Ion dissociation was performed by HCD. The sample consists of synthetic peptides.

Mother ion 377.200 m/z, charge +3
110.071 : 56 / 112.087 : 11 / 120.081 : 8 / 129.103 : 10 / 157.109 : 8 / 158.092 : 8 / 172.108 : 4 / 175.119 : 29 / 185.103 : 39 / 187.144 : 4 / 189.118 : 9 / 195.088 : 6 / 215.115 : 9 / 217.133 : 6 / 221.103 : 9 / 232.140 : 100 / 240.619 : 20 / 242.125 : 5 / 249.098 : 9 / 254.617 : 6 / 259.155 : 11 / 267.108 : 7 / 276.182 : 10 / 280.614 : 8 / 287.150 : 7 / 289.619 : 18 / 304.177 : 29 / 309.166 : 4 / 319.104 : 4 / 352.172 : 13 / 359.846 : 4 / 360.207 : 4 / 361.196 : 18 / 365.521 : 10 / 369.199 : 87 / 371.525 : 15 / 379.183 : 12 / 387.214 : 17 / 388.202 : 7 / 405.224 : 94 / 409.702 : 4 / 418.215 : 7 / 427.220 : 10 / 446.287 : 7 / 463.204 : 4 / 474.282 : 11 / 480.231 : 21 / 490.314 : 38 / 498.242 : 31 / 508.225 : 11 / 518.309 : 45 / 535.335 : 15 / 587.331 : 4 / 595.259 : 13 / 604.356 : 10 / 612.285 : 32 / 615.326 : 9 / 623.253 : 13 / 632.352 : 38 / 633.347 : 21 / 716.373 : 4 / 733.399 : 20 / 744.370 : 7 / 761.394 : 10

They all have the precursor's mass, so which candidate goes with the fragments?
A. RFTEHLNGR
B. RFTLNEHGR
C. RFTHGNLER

Best fit: B
Matched b and y ions stand at 4 for A, 11 for B and 3 for C.

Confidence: almost certain, 99%
Explained peaks:
- H immonium, 110.07
- R-17 immonium, 112.09
- F immonium, 120.08
- y1-18, 157.11
- y1-17, 158.09
- y1, 175.12
- y3^2+, 185.10
- internal-HG, 195.09
- y2-17, 215.12
- y2, 232.14
- y4-18^2+, 240.62
- internal-EH-18, 249.10
- internal-EH, 267.11
- a2, 276.18
- b2-17, 287.15
- b2, 304.18
- y3-17, 352.17
- y3, 369.20
- precursor-17^3+, 371.53
- b3-18, 387.21
- b3-17, 388.20
- b3, 405.22
- y4-18, 480.23
- a4, 490.31
- y4, 498.24
- b4, 518.31
- y5-17, 595.26
- a5, 604.36
- y5, 612.29
- b5-17, 615.33
- b5, 632.35
- a6, 733.40
- b6-17, 744.37
- b6, 761.39